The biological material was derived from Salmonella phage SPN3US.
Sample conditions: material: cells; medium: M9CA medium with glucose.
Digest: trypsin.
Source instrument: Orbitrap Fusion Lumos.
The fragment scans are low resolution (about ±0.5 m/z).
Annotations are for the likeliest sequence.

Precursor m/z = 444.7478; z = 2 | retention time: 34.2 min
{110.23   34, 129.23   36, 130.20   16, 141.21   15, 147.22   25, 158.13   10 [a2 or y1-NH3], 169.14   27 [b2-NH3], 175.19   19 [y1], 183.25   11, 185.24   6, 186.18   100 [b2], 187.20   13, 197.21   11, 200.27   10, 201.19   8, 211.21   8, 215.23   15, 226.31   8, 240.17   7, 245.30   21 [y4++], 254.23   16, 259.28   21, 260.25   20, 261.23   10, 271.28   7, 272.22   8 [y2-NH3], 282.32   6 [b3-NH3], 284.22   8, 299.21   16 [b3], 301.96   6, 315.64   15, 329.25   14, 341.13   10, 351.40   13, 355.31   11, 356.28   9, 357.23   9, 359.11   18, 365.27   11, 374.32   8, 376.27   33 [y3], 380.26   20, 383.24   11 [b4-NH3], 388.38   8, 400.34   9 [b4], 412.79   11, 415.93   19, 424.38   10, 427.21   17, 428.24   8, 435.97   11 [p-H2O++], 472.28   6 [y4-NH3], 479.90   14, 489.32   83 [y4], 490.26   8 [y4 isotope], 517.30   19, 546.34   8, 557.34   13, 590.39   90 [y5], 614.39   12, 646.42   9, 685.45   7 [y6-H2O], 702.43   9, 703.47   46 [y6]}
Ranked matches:
* ANLTLSNR [0.99]
Modified residues: none
Monoisotopic mass: 887.4825 Da
Precursor mass error: -1.6 ppm
Intensity explained: 46%
Backbone bonds with an ion: 5 of 7
Observed mass: 887.481 Da